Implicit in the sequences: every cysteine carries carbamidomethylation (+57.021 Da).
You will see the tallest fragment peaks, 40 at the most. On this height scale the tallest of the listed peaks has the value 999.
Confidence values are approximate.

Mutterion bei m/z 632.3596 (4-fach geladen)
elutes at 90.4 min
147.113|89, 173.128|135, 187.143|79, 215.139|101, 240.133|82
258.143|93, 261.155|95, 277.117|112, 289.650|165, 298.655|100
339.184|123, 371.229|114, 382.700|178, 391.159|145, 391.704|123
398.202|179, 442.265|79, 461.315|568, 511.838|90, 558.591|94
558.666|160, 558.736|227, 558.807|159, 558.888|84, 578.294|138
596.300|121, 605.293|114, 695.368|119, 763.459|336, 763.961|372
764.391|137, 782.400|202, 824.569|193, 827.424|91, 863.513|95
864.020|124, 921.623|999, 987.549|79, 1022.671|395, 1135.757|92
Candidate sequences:
1. (+42.01)-M(+15.99)SVQPTVSLGGFEITPPVVLRLK (prob. 0.90)
Calculated monoisotopic mass: 2525.3927 Da | Intensity explained: 57% | Bonds covered: 7 of 22 | Source protein: Nucleophosmin (NPM1, P06748) | Protein positions: 81-103 | Taxon: Homo sapiens | Measured neutral mass: 2525.409 Da | Order taken from the database: M1-V7, S8-L9, G10-E13, P17-L22
Fragment assignments:
147.11 y1
187.14 IT-CO internal
215.14 IT internal
240.13 SLG-H2O internal
258.14 SLG internal
277.12 FE internal
391.16 GGFE internal
461.32 y8 2+
511.84 y9 2+
763.46 y14 2+
763.96 y14 2+ isotope
824.57 y7
863.51 y16 2+
864.02 y16 2+ isotope
921.62 y8
1022.67 y9
1135.76 y10

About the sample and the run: Sample from Homo sapiens. Sample details: strain: NB4; material: cells; medium: RPMI-1640; method: label-free nanoLC-MS/MS, Q Exactive, Top10 HCD. The digesting enzyme was trypsin. Fragmentation was carried out by HCD.